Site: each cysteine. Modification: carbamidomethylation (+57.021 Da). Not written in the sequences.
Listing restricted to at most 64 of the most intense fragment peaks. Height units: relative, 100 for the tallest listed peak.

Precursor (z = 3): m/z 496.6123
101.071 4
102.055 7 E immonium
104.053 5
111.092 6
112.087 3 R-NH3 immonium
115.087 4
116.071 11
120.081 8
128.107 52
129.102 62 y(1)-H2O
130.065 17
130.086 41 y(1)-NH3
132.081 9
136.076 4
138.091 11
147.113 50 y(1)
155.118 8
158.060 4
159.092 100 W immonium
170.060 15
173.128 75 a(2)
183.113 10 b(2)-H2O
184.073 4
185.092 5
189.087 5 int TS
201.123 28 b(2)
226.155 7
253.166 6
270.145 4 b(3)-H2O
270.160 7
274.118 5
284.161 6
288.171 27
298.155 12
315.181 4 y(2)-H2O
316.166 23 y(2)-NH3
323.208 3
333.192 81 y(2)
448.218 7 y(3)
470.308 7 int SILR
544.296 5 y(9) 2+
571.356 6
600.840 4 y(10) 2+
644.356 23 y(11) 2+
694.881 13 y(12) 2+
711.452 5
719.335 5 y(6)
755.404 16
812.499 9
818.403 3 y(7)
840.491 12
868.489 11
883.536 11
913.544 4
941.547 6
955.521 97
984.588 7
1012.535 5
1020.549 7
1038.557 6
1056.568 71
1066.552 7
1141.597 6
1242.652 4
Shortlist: {"VTSILRVAAEDWK": "very strong"}
Modifications: none | Formula: C67H110N18O20 | Calculated mass: 1486.8144 Da | Mass error: +0.5 ppm | Observed mass: 1486.815 Da

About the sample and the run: The sample was sourced from Homo sapiens. The sample: strain: EBV-transformed B-lymphoblastoid cell line; material: cells; medium: RPMI with 10% fetal calf serum; extract: HLA-DQ bound peptides, anti-DQ affinity purification and acid elution; method: nano-LC C18, Q Exactive data-dependent acquisition, positive mode. Fragmentation was done with HCD.